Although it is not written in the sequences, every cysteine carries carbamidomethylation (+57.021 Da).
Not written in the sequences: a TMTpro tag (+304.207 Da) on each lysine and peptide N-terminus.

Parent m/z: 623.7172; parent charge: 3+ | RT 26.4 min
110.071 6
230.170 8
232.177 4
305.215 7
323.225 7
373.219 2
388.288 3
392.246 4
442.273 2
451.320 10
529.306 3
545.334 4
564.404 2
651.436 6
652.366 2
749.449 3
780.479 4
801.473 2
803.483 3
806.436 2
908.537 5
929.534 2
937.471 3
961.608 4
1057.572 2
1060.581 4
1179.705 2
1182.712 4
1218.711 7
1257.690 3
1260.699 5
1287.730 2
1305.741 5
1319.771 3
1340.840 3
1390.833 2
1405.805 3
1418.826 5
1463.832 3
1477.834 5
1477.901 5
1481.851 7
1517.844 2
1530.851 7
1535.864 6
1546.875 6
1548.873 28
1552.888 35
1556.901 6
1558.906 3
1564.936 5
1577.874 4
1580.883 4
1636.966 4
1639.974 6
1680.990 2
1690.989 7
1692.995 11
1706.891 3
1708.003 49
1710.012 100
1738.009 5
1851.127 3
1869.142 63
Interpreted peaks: immonium H 110.071; whole tag 305.215; b1 392.246; y1 451.320; b2 529.306; b4++ 545.334; y2 564.404; y3 651.436; y4 780.479; y5 908.537; b3 961.608; b5 1218.711; b6-H2O 1287.730; b6 1305.741; y6 1340.840; a7 1390.833; b7 1418.826; y7 1477.901; precursor 1869.142
Best hit: SHKQESIK (prob. 90%)
PTMs: only the fixed ones | Molecular formula: C64[13C]21H144N16[15N]6O23 | Precursor mass error: -0.2 ppm | Explained intensity: 28% | Backbone bonds with an ion: 7 of 7 | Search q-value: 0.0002 | Neutral mass: 1868.130 Da | Residues the ladder does not order: none

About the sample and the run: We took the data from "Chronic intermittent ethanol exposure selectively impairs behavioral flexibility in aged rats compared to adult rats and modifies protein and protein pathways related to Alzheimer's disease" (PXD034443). The sample originates from Rattus norvegicus. The proteins were cleaved with trypsin. Note that the instrument was Q Exactive HF.